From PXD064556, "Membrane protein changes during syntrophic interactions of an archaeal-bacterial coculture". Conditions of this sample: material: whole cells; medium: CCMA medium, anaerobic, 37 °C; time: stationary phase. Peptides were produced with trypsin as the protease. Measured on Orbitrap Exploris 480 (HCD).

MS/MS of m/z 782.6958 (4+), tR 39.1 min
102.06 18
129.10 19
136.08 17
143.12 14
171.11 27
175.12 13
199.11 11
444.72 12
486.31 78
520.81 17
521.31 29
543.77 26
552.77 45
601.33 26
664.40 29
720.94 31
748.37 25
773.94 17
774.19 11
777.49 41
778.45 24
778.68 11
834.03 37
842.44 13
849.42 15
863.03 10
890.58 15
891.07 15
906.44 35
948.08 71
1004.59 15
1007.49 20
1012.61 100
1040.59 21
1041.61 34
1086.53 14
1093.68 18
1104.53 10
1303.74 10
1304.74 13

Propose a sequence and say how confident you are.
  VALAQVLIREPHLILLDEPTGTM(ox)DPITR	highly likely

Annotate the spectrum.
y1 at 175.12, y4 at 486.31, y5 at 601.33, y6 at 748.37, y7 at 849.42, y8 at 906.44, y9 at 1007.49, y10 at 1104.53, y10^2+ at 552.77, b2 at 171.11, b10 at 1093.68, b12^2+ at 664.40, b13^2+ at 720.94, b14^2+ at 777.49, b15^2+ at 834.03, b17^2+ at 948.08, b18^2+ at 1012.61, y8-64 at 842.44, y8-18^2+ at 444.72, y10-18 at 1086.53, y10-18^2+ at 543.77, a2 at 143.12, int. PT at 199.11, imm E at 102.06

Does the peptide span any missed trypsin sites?
Yes; the enzyme missed 1, after R9.

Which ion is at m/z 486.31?
The ion at m/z 486.31 is y4, corresponding to the last 4 residues (PITR), charge 1+.

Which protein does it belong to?
Methyl coenzyme M reductase, component A2 (atwA, Q6LZK7, Methanococcus maripaludis), residues 437 to 464.

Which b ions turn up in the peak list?
b2, b10, b12, b13, b14, b15, b17 and b18.